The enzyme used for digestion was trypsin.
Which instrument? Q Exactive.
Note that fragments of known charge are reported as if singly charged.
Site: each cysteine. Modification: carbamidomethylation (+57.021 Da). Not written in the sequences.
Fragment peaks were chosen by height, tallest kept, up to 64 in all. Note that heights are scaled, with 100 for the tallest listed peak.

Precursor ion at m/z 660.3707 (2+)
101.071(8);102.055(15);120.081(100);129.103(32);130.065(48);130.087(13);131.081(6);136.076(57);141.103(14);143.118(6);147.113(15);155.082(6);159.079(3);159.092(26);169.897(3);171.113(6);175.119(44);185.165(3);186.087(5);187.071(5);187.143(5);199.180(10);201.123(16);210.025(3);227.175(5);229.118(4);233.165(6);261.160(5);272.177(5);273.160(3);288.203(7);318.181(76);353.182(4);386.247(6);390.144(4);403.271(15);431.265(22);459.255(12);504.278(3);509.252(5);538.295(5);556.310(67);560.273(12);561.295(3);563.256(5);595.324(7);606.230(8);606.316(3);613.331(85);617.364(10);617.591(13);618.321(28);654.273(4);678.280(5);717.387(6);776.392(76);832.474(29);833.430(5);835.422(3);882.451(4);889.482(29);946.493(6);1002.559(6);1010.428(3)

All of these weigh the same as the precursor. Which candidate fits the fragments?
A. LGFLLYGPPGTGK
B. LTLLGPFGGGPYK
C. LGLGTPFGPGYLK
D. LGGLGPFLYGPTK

A

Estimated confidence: 0.99
Assigned peaks: immonium F = 120.081; y7 = 613.331; b3 = 318.181; y8 = 776.392; y6 = 556.310; immonium Y = 136.076; y1-H2O = 129.103; y9 = 889.482; b4 = 431.265; a4 = 403.271; y1 = 147.113; y1-NH3 = 130.087; y5 = 459.255; internal LL-CO = 199.180; y7-H2O = 595.324; internal FL-CO = 233.165; y10 = 1002.559; b2 = 171.113; internal GP = 155.082; a2 = 143.118; internal LL = 227.175; internal FL = 261.160; y6-H2O = 538.295; internal PPGT = 353.182